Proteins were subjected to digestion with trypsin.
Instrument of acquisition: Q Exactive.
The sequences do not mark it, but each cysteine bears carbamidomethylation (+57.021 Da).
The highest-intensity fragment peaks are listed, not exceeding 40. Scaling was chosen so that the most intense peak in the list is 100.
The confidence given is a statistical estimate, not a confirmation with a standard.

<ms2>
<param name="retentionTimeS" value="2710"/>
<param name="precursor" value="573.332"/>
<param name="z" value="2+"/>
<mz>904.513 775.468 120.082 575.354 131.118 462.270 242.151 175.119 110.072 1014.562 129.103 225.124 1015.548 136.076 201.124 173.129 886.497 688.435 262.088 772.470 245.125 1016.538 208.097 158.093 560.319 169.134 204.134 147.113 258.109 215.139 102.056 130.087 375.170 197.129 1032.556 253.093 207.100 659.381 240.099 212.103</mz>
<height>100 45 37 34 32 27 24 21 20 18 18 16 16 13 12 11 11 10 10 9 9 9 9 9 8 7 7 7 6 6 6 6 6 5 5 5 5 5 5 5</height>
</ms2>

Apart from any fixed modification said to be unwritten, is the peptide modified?
No, none to report.

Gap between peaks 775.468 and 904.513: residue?
Difference 129.045, in line with glutamate (E) (residue mass 129.043).

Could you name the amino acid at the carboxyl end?
R (arginine).

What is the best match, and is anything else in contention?
IQESIISISR
Certainty: 99%

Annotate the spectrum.
y8	904.51
y7	775.47
y5	575.35
y4	462.27
b2	242.15
y1	175.12
y9-H2O	1014.56
b2-NH3	225.12
y9-NH3	1015.55
int. SI	201.12
int. SI-CO	173.13
y8-H2O	886.50
y6	688.44
y2-NH3	245.13
y1-NH3	158.09
int. QE	258.11
E immonium	102.06
int. QE-H2O	240.10

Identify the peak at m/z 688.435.
The signal at m/z 688.435 corresponds to y6, namely the last 6 residues (IISISR), charge 1+.

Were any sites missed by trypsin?
No.

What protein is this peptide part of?
HAMP domain protein (Modular protein) (FUT82_00630, A0A0B7GU10, Treponema phagedenis), residues 373 to 382.